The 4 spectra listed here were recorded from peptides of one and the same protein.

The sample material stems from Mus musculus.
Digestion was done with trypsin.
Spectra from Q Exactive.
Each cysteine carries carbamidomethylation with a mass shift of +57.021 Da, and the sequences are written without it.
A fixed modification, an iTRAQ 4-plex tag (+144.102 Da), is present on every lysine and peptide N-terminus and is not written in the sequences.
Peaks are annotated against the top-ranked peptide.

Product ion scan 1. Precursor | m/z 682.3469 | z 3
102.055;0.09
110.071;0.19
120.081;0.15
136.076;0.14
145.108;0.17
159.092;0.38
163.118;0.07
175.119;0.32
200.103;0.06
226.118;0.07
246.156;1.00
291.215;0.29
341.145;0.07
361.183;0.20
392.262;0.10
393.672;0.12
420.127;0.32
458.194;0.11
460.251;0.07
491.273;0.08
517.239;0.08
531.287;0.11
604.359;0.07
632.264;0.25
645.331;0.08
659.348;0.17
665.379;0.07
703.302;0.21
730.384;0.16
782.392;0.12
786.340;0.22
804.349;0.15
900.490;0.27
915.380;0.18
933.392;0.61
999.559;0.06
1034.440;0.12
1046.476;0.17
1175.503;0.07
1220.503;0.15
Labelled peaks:
ion	m/z
E immonium	102.055
tag ion	145.108
y(1)	175.119
internal AQ	200.103
y(2)	246.156
y(3)	361.183
y(4)	460.251
b(3)	517.239
y(5)	531.287
b(4)	632.264
y(6)	659.348
b(5)	703.302
y(7)	730.384
b(6)-H2O	786.340
b(6)	804.349
y(9)	900.490
b(7)-H2O	915.380
b(7)	933.392
y(10)	999.559
b(8)	1046.476
Rank 1: NEEDATELVGLAQAVN[Deamidated]AR (firm)

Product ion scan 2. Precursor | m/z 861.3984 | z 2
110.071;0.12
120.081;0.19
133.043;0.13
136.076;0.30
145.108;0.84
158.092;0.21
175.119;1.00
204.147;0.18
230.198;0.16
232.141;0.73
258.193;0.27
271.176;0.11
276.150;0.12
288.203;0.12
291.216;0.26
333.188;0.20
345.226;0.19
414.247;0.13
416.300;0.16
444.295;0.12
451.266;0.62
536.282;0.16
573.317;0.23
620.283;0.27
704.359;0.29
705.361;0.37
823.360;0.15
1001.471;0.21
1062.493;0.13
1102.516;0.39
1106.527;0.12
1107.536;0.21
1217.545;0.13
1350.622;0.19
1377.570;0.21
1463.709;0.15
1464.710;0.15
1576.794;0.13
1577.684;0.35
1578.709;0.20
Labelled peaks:
ion	m/z
F immonium	120.081
C(cam) immonium	133.043
Y immonium	136.076
tag ion	145.108
y(1)-NH3	158.092
y(1)	175.119
a(1)	204.147
b(1)	232.141
y(2)-NH3	271.176
y(2)	288.203
b(2)	345.226
y(3)	451.266
b(4)	620.283
y(8)	1001.471
y(9)	1102.516
y(10)	1217.545
y(11)	1377.570
Rank 1: SICDTSNFSDYIR (firm)

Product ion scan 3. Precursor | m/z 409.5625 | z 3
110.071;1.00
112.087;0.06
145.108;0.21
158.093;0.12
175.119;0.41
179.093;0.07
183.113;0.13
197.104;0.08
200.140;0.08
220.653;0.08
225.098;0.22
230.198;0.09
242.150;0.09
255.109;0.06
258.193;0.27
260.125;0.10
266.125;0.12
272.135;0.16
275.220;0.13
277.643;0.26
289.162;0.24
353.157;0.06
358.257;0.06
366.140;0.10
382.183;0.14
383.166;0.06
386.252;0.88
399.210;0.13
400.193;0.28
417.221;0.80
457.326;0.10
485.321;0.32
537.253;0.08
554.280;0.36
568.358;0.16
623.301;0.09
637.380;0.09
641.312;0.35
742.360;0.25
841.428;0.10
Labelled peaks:
ion	m/z
H immonium	110.071
R-NH3 immonium	112.087
tag ion	145.108
y(1)-NH3	158.093
y(1)	175.119
internal SH-CO	197.104
internal SH	225.098
a(1)	230.198
b(1)	258.193
internal HQ	266.125
y(2)-NH3	272.135
y(4)²⁺	277.643
y(2)	289.162
internal SHQ	353.157
a(2)	358.257
b(2)	386.252
y(3)-H2O	399.210
y(3)-NH3	400.193
y(3)	417.221
a(3)	457.326
b(3)	485.321
y(4)-NH3	537.253
y(4)	554.280
b(4)-H2O	568.358
y(5)-H2O	623.301
y(5)	641.312
y(6)	742.360
y(7)	841.428
Rank 1: IQVTSHQNR (firm)

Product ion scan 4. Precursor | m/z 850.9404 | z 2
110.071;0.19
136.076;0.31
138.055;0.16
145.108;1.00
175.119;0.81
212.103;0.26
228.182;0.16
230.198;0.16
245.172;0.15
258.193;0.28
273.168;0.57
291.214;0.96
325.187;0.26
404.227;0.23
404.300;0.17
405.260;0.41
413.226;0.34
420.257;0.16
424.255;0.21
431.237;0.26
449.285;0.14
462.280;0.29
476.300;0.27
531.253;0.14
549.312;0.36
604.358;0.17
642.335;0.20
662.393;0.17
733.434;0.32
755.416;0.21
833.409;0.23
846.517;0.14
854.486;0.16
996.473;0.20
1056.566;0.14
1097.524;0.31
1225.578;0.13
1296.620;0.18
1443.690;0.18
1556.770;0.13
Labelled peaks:
ion	m/z
Y immonium	136.076
tag ion	145.108
y(1)	175.119
a(1)	230.198
b(1)	258.193
b(2)	405.260
b(3)	476.300
b(4)	604.358
y(8)	833.409
y(9)	996.473
y(10)	1097.524
y(11)	1225.578
y(12)	1296.620
y(13)	1443.690
Rank 1: LFAQTYGLTGSQDR (firm)

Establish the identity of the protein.
Ubiquitin-like modifier-activating enzyme 1 (Uba1, Q02053).

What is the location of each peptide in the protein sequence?
SICDTSNFSDYIR (276-288), NEEDATELVGLAQAVNAR (351-368), IQVTSHQNR (543-551), LFAQTYGLTGSQDR (771-784).

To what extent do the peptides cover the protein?
54 of its 1058 residues (5%).